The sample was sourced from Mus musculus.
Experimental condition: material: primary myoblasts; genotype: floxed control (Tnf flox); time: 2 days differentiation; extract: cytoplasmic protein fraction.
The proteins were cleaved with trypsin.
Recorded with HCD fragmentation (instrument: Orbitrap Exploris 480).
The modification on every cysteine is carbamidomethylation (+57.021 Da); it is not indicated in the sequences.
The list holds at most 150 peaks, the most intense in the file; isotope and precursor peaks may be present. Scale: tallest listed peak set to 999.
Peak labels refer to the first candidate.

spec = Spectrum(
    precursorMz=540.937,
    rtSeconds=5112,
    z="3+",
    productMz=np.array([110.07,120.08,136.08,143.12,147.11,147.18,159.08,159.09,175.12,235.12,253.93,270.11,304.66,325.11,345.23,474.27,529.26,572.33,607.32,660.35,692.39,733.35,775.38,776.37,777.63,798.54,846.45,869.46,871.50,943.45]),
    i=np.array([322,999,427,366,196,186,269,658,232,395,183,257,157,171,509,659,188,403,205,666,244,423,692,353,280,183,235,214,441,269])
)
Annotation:
175.12  y1 +R
345.23  y3 +GL
474.27  y4 +E
660.35  y5 +W
775.38  y6 +D
235.12  b2 +HP
529.26  b4 +FF
733.35  b6 +FG
943.45  b8-H2O
110.07  immonium H
120.08  immonium F
159.09  immonium W
Match: HPFFFGLDWEGLR
Confidence in the match: 0.99
PTMs: none | Molecular formula: C80H105N19O18 | Monoisotopic mass: 1619.7885 Da | Bonds covered: 8 of 12 | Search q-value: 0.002 | Protein match: Myotonin-protein kinase (Dmpk, P54265) | Measured neutral mass: 1619.789 Da